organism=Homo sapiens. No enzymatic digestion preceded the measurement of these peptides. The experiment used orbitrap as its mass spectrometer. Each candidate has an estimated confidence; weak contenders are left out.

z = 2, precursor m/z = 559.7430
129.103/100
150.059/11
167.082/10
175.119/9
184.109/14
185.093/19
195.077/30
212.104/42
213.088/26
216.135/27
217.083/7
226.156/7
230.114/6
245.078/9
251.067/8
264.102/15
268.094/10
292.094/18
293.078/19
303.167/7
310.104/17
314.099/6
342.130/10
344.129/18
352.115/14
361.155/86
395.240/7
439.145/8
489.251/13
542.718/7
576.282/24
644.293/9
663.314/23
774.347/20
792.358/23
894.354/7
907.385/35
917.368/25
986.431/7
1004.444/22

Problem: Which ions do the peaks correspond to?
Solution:
150.059: y1+ +M
264.102: y2+ +N
361.155: y3+ +P
489.251: y4+ +K
576.282: y5+ +S
663.314: y6+ +S
792.358: y7+ +E
907.385: y8+ +D
1004.444: y9+ +P
212.104: b2+ +NP
344.129: y3-NH3+
774.347: y7-H2O+
986.431: y9-H2O+
195.077: b2-NH3+
310.104: b3-NH3+
439.145: b4-NH3+
184.109: a2+
185.093: int PD-CO
213.088: int PD
216.135: int SK
217.083: int ES
226.156: int KP
245.078: int DE
303.167: int SSK
342.130: int PDE
644.293: int PDESSK

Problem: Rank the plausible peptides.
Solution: NPDESSKPNM [99%]

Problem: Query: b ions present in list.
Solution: b2.

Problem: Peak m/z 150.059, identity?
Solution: Identity of m/z 150.059: y1+ - the last residue (M), charge 1+.

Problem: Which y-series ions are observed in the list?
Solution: y1, y2, y3, y4, y5, y6, y7, y8 and y9.